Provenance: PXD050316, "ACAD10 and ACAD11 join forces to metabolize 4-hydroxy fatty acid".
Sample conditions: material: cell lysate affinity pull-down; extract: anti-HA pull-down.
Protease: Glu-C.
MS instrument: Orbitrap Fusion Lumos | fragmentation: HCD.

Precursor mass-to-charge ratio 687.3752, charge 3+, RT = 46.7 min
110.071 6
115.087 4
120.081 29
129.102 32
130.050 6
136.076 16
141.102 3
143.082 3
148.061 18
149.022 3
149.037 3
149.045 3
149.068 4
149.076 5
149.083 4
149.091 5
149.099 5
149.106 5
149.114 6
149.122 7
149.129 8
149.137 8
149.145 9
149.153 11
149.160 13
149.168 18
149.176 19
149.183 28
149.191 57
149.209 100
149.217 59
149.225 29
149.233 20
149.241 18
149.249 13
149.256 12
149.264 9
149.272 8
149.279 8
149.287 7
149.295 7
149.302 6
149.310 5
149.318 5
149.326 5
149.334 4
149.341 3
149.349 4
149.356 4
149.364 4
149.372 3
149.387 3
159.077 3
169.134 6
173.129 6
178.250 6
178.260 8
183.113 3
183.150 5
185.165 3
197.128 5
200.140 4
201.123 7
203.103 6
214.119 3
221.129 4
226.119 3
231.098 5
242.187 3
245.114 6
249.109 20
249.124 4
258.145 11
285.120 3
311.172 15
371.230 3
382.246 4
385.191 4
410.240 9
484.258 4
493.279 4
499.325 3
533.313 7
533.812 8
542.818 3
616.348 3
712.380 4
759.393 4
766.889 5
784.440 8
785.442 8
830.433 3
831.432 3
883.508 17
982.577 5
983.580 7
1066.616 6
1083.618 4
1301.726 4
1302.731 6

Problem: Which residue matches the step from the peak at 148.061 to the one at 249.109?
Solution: The separation is 101.048, consistent with threonine (T) at residue mass 101.048.

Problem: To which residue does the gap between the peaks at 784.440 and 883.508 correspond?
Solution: The separation is 99.068, consistent with valine (V) at residue mass 99.068.

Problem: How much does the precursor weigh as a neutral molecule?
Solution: Multiplying (m/z − 1.00728) by 3 gives a neutral mass of 2059.104 Da.

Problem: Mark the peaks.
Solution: y1 148.06, y2 249.11, y7 759.39, y8 830.43, b2 159.08, b3 258.15, b4 371.23, b5 499.33, b8 784.44, b9 883.51, b10 982.58, b11 1083.62, b13 1301.73, y1-H2O 130.05, y2-H2O 231.10, b11-H2O^2 533.31, imm F 120.08, b11-H2O^2 13C 533.81, y8 13C 831.43, b10 13C 983.58, b13 13C 1302.73

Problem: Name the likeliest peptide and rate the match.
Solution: TGVLKPGMVVTFAPVNVTTE, confident

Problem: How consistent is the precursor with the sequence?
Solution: The m/z calculates to 687.3747, so the error is +0.7 ppm.

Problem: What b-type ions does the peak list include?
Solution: b2, b3, b4, b5, b8, b9, b10, b11 and b13.